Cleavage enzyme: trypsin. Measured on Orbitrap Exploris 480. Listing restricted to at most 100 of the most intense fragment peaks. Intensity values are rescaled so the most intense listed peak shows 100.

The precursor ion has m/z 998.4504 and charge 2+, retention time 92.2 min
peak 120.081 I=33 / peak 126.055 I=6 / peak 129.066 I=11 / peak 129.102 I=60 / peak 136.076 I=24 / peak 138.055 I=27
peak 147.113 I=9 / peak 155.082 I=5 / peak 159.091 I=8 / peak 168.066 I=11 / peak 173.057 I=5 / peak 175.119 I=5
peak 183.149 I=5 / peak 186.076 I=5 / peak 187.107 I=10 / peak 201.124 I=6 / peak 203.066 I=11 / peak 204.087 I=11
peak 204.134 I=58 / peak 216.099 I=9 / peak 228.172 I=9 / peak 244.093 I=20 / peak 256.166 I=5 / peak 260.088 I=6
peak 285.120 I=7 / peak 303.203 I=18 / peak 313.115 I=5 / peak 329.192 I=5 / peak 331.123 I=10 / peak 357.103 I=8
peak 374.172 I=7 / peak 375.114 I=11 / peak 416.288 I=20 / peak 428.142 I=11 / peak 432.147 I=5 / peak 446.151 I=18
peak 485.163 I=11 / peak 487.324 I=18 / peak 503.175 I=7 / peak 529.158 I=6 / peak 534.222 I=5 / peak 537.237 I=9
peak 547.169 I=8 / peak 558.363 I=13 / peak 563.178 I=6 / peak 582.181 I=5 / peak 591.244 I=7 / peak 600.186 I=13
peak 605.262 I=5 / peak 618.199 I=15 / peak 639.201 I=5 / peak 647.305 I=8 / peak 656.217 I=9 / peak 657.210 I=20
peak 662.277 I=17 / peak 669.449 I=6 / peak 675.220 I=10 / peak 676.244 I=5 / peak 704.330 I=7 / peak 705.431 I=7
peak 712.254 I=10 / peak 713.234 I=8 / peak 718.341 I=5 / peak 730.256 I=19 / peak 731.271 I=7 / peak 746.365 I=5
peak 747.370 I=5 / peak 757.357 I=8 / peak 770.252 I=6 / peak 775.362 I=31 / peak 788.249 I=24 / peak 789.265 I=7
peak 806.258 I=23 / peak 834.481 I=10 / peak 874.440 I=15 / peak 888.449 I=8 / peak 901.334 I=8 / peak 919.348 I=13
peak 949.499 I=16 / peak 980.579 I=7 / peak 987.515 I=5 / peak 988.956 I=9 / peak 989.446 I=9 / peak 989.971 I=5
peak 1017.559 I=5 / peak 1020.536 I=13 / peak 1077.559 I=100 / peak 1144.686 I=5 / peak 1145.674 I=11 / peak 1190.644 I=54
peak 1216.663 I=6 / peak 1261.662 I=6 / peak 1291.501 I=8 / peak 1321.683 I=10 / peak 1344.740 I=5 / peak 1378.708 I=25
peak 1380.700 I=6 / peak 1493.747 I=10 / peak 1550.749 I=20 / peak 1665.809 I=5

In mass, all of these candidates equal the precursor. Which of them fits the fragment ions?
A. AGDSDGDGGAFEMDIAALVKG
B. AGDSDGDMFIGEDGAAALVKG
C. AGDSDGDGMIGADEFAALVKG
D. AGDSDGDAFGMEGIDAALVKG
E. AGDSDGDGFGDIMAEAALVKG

The peptide is AGDSDGDGMIGADEFAALVKG (C). Number of matched b and y ions: 18 for A, 17 for B, 25 for C, 16 for D and 18 for E.

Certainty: secure, 99%
Fragment annotation:
mz,ion
204.13,y2 +KG
303.20,y3 +V
416.29,y4 +L
487.32,y5 +A
558.36,y6 +A
705.43,y7 +F
834.48,y8 +E
949.50,y9 +D
1020.54,y10 +A
1077.56,y11 +G
1190.64,y12 +I
1321.68,y13 +M
1378.71,y14 +G
1493.75,y15 +D
747.37,y15++
1550.75,y16 +G
129.07,b2 +AG
244.09,b3 +D
331.12,b4 +S
446.15,b5 +D
503.18,b6 +G
618.20,b7 +D
675.22,b8 +G
806.26,b9 +M
919.35,b10 +I
187.11,y2-NH3
313.12,b4-H2O
428.14,b5-H2O
485.16,b6-H2O
600.19,b7-H2O
657.21,b8-H2O
788.25,b9-H2O
901.33,b10-H2O
216.10,a3
989.45,parent-H2O++
173.06,int(GD)
203.07,int(DS)
228.17,int(VK)
256.17,int(AAL)
260.09,int(GDS)
375.11,int(GDSD)
120.08,imm. F